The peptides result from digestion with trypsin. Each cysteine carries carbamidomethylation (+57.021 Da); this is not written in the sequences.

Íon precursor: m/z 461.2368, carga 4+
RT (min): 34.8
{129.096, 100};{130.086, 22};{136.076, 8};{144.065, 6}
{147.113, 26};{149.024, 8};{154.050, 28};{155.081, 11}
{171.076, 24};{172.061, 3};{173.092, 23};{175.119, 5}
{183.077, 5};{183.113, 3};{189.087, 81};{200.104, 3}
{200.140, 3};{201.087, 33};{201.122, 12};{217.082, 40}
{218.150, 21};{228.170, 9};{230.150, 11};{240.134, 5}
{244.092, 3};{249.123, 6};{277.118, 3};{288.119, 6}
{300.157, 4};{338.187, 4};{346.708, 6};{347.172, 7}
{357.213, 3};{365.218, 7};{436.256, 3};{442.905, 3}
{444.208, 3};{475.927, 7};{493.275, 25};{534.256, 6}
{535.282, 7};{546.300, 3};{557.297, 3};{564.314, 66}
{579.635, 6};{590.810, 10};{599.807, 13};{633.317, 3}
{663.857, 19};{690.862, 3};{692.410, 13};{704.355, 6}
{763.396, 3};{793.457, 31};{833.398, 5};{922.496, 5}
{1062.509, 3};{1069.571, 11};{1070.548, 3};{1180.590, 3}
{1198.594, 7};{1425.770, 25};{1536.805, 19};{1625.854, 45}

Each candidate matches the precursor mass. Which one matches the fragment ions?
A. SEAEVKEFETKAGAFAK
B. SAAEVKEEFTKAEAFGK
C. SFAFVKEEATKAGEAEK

Result: A, SEAEVKEFETKAGAFAK. Tally of matched b and y ions: 22 for A, 1 for B and 2 for C.

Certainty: 0.99
Matched peaks:
- 189.087: a2
- 564.314: y6
- 1625.854: y15
- 217.082: b2
- 201.087: int. EA
- 793.457: y8
- 147.113: y1
- 493.275: y5
- 1425.770: y13
- 173.092: int. EA-CO
- 130.086: y1-NH3
- 218.150: y2
- 663.857: y12^2
- 1536.805: y14-H2O
- 692.410: y7
- 599.807: y11^2
- 201.122: y2-NH3
- 1069.571: y10
- 230.150: int. TK
- 590.810: y11-H2O^2
- 228.170: int. VK
- 347.172: int. AGAF
- 475.927: y13^3
- 535.282: y10^2
- 365.218: y3
- 1198.594: y11
- 534.256: int. KEFE
- 346.708: y7^2
- 288.119: b3
- 249.123: int. EF-CO
- 183.077: int. EA-H2O
- 922.496: y9
- 300.157: int. AEV
- 357.213: int. EVK
- 1180.590: y11-H2O
- 200.140: y2-H2O
- 200.104: int. AGA
- 183.113: y3^2
- 277.118: int. EF
- 442.905: y12^3
- 436.256: y4